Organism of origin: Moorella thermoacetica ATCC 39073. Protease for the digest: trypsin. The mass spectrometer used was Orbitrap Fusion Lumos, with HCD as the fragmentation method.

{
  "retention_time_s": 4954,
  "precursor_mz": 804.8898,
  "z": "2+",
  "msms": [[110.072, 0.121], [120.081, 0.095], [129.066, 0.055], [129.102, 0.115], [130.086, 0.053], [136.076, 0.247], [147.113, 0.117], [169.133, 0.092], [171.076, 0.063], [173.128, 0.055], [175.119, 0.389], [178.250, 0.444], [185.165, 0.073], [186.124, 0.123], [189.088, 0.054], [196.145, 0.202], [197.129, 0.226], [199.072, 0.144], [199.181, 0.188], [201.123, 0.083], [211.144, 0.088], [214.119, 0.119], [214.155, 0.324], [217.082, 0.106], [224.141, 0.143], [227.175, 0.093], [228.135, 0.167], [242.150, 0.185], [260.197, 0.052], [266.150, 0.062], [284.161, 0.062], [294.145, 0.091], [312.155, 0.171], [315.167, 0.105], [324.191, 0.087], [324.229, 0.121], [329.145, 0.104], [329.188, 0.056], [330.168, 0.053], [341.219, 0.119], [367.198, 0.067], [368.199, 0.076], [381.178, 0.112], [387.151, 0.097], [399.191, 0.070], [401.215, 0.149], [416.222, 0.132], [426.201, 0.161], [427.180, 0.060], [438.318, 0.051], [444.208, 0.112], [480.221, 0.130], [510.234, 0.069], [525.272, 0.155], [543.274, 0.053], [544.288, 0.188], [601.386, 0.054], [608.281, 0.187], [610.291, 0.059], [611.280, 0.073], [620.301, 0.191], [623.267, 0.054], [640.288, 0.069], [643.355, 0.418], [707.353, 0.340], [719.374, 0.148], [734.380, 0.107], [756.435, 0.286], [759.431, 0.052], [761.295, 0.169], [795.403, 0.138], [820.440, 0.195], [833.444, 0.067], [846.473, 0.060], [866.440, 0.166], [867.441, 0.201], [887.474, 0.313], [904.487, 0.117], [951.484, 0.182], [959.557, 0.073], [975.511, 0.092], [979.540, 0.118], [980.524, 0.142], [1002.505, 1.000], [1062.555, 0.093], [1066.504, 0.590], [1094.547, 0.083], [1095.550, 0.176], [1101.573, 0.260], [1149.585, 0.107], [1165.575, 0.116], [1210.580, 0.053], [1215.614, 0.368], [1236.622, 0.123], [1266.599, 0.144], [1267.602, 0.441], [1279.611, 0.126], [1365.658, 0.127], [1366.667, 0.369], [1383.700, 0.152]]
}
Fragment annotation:
y(1) 175.119
a(2) 189.088
b(2)-18 199.072
b(2) 217.082
b(3)-18 312.155
int(SIN) 315.167
int(NVD) 329.145
b(3) 330.168
int(IVQ) 341.219
b(4)-18 426.201
b(4)-17 427.180
b(4) 444.208
y(4) 480.221
b(5)-18 525.272
b(5) 543.274
y(5)-64 544.288
y(5) 608.281
b(6)-18 640.288
y(6)-64 643.355
y(6) 707.353
y(7)-64 756.435
y(7) 820.440
y(8)-64 887.474
y(8) 951.484
y(9)-64 1002.505
y(9) 1066.504
y(10)-64 1101.573
y(10) 1165.575
y(11)-64 1215.614
y(11) 1279.611
Possible identities:
1. ESINVDMIVQSAM(+15.99)R [0.99]
Mods: oxidation on M13
Precursor error: +0.2 ppm
Backbone bonds with an ion: 10 of 13
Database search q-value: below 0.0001
Neutral mass: 1607.765 Da
Residues whose order the peaks leave open: E1-S2, S11-M13
Looks chimeric with: LIFSSSAAVYGIPER, 2+, precursor 805.43. Ions: b(2) 227.175, y(3) 401.215, y(6) 734.380, y(8) 904.487, y(10) 1062.555, y(11) 1149.585, y(12) 1236.622, y(13) 1383.700